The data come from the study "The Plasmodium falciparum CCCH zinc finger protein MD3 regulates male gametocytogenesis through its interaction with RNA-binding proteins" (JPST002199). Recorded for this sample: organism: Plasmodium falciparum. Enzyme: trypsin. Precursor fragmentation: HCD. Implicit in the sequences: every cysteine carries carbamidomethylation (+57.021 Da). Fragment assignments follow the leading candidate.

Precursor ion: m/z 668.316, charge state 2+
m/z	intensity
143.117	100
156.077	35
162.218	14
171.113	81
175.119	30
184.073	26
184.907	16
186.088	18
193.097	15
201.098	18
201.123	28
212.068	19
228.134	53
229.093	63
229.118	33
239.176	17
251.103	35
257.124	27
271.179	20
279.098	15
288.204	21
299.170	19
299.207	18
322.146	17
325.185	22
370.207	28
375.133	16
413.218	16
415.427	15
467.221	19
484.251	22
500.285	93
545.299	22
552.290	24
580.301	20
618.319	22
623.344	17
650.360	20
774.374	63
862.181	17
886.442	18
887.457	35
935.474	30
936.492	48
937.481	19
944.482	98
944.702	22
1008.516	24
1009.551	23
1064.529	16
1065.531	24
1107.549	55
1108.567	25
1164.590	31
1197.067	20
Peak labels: {"175.119": "y1 +R", "288.204": "y2 +L", "545.299": "y4 +QE", "774.374": "y6 +ND", "887.457": "y7 +L", "944.482": "y8 +G", "1107.549": "y9 +Y", "229.093": "b2 +NN", "271.179": "y2-NH3", "212.068": "b2-NH3", "375.133": "b3-NH3", "201.098": "a2"}
ID: NNYGLNDQELR (firm)
Modified residues: none | Elemental formula: C55H86N18O21 | Theoretical neutral mass: 1334.6215 Da | Bonds covered: 7 of 10